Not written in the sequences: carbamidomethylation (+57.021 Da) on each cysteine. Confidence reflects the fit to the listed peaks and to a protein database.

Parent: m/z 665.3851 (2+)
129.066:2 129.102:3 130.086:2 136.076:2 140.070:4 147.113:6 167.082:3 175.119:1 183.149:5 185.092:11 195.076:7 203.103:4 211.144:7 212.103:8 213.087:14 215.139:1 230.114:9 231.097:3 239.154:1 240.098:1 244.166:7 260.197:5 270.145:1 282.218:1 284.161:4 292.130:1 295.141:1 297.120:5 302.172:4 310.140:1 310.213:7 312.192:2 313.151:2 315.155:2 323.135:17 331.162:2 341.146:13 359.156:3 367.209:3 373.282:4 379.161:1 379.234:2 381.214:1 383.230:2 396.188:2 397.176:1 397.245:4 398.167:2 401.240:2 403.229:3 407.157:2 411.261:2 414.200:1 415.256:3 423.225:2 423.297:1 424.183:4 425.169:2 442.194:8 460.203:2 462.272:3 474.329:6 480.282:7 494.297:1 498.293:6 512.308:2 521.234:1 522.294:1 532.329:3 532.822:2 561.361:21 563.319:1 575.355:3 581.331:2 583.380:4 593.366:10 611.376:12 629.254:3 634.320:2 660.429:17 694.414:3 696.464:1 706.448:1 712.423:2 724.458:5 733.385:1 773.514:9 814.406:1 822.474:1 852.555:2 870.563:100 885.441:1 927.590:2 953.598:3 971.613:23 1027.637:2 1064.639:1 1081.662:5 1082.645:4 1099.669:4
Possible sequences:
  ETQTPLVSTLIK	secure
Chemical formula: C59H104N14O20 | Explained intensity: 67% | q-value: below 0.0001 | Observed mass: 1328.756 Da | Residues the ladder does not order: E1-T2
Ion assignments:
147.113	y1
260.197	y2
373.282	y3
474.329	y4
561.361	y5
660.429	y6
773.514	y7
870.563	y8
971.613	y9
1099.669	y10
231.097	b2
359.156	b3
460.203	b4
129.102	y1-H2O
130.086	y1-NH3
852.555	y8-H2O
953.598	y9-H2O
1081.662	y10-H2O
1082.645	y10-NH3
213.087	b2-H2O
341.146	b3-H2O
442.194	b4-H2O
203.103	a2
331.162	a3
183.149	int. PL-CO
211.144	int. PL
212.103	int. TQ-H2O
215.139	int. TL
230.114	int. TQ
284.161	int. STL-H2O
302.172	int. STL
310.213	int. PLV
312.192	int. TPL
397.245	int. PLVS
401.240	int. LVST
411.261	int. TPLV
415.256	int. STLI
498.293	int. PLVST
611.376	int. PLVSTL

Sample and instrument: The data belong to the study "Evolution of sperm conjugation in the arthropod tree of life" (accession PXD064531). Sample details: organism: Cuerna striata; material: spermatostyles (pooled from several males); extract: SDS-PAGE gel slice, in-gel tryptic digest; fraction: gel slice 2. enzyme=trypsin. What were the spectra measured on? Orbitrap Fusion Lumos.